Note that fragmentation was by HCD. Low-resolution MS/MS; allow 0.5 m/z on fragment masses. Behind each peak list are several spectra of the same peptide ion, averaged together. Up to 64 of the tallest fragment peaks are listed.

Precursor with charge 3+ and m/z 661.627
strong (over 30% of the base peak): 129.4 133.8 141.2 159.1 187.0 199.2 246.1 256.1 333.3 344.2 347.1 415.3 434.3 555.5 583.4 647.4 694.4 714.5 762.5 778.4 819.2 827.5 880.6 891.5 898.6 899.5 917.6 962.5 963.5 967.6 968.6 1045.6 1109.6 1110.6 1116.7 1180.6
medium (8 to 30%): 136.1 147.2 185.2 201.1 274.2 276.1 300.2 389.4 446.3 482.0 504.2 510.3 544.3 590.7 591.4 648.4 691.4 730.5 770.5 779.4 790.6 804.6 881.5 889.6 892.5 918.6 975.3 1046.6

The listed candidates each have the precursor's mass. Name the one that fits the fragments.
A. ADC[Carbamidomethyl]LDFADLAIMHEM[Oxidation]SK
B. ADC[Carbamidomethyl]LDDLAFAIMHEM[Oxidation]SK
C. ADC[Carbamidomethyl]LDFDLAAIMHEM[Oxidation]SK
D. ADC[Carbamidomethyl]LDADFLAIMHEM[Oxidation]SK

B: ADC[Carbamidomethyl]LDDLAFAIMHEM[Oxidation]SK.

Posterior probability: 95%
Marked peaks: y1 +K (147.2) | y4 +EM[Oxidation]S (510.3) | y6 +MH (778.4) | y7 +I (891.5) | y7++ (446.3) | y8 +A (962.5) | y8++ (482.0) | y9 +F (1109.6) | y9++ (555.5) | y10 +A (1180.6) | y10++ (590.7) | y13++ +DDL (762.5) | y14++ +L (819.2) | b2 +AD (187.0) | b3 +C[Carbamidomethyl] (347.1) | a2 (159.1) | y5 or y11++ (647.4) | y6 M+1 (779.4) | y7 M+1 (892.5) | y8 M+1 (963.5) | y9 M+1 (1110.6)